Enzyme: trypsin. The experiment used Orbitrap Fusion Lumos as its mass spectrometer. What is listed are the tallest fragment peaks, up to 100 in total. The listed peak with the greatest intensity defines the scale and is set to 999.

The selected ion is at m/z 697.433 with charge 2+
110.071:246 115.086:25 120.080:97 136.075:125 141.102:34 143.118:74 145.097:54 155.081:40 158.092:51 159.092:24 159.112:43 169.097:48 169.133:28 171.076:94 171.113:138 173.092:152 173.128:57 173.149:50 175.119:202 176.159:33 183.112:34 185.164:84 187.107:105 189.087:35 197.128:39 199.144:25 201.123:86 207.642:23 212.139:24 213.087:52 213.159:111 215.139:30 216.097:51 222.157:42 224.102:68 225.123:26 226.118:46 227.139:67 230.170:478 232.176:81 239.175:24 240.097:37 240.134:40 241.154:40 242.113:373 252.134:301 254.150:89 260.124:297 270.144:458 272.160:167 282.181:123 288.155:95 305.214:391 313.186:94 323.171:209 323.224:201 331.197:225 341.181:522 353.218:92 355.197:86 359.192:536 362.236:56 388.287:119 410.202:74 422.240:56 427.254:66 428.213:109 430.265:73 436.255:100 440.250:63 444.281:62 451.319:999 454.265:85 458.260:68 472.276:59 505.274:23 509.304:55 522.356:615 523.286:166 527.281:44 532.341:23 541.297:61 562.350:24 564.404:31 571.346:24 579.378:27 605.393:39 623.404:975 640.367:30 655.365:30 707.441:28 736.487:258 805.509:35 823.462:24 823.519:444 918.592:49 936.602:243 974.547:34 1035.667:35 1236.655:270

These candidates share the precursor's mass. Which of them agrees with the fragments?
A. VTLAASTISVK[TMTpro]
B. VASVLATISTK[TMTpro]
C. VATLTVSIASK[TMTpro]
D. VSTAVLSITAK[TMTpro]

The answer is VSTAVLSITAK[TMTpro], option D.

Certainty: almost certain, 99%
Labelled peaks:
- 143.118: internal-AV-28
- 145.097: internal-TA-28
- 155.081: internal-TA-18
- 159.112: a2
- 169.097: b2-18
- 171.076: internal-ST-18
- 171.113: internal-AV
- 173.092: internal-TA
- 173.128: internal-LS-28
- 183.112: internal-LS-18
- 185.164: internal-VL-28
- 187.107: b2
- 189.087: internal-ST
- 197.128: internal-IT-18
- 201.123: internal-LS
- 213.159: internal-VL
- 215.139: internal-IT
- 242.113: internal-STA-18
- 254.150: internal-TAV-18
- 260.124: internal-STA
- 270.144: b3-18
- 272.160: internal-TAV
- 288.155: b3
- 305.214: tag ion
- 331.197: a4
- 341.181: b4-18
- 359.192: b4
- 430.265: a5
- 440.250: b5-18
- 451.319: y1
- 458.260: b5
- 522.356: y2
- 571.346: b6
- 605.393: y3-18
- 623.404: y3
- 640.367: b7-18
- 736.487: y4
- 805.509: y5-18
- 823.519: y5
- 918.592: y6-18
- 936.602: y6
- 1035.667: y7